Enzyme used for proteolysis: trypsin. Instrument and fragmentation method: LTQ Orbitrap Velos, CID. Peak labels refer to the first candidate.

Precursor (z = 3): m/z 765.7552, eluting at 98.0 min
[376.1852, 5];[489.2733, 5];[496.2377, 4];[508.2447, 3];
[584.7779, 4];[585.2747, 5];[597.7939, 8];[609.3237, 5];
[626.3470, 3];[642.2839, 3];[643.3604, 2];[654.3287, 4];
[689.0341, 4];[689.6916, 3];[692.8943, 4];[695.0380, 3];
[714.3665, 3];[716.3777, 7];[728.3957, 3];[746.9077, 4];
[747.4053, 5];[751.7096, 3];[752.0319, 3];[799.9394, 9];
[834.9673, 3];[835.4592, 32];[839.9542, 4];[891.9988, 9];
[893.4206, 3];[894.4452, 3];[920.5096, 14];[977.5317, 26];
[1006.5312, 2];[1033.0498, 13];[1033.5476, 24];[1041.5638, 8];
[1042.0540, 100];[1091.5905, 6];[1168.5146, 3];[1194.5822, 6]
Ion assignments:
b5-17 496.2377
b6-17 609.3237
b6 626.3470
y12(2+) 643.3604
y13(2+) 692.8943
y20(3+) 695.0380
y15(2+) 799.9394
y16(2+) 835.4592
y17(2+) 891.9988
y18(2+) 920.5096
y19(2+) 977.5317
y20-18(2+) 1033.0498
y20-17(2+) 1033.5476
y20(2+) 1042.0540
y21(2+) 1091.5905
Best match: IVENGLADVVLLDIRDGVAQ[Deamidated]GK
Estimated confidence: fair